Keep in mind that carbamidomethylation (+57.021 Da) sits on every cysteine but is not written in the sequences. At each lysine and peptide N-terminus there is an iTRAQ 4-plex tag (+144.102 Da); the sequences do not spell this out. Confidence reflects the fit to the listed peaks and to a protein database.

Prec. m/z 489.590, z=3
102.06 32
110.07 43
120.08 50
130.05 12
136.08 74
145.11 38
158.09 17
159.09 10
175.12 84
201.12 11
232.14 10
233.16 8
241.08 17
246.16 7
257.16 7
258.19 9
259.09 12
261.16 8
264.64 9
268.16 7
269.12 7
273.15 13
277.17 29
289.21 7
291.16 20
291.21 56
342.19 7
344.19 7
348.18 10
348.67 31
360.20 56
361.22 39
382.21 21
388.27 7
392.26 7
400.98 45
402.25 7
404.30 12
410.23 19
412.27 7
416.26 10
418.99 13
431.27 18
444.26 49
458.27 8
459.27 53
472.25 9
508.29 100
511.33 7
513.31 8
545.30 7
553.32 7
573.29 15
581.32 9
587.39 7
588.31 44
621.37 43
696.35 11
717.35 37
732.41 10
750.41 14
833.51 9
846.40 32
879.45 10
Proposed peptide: SQVEEELFSVR
Assignment confidence: 0.99
Mods: only the fixed ones | Elemental formula: C61[13C]3H103N16[15N]O22 | Theoretical neutral mass: 1465.7535 Da | Matched intensity: 54% | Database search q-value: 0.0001 | From protein: Plectin (Plec, Q9QXS1) | Position in protein: 2369-2379 | Species: Mus musculus | Measured neutral mass: 1465.748 Da
Labelled peaks:
175.12: y1
361.22: y3
508.29: y4
621.37: y5
750.41: y6
879.45: y7
232.14: b1
360.20: b2
459.27: b3
588.31: b4
717.35: b5
846.40: b6
158.09: y1-NH3
257.16: y2-NH3
344.19: y3-NH3
732.41: y6-H2O
342.19: b2-H2O
431.27: a3
233.16: LF-CO internal
241.08: EE-H2O internal
259.09: EE internal
261.16: LF internal
102.06: imm E
120.08: imm F
145.11: cleaved tag

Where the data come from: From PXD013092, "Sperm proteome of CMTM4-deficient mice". The sample was sourced from Mus musculus. Experimental condition: material: sperm; itraq mix: Cmtm4 knockout and wild type. Digestion: trypsin. Data were collected on Q Exactive.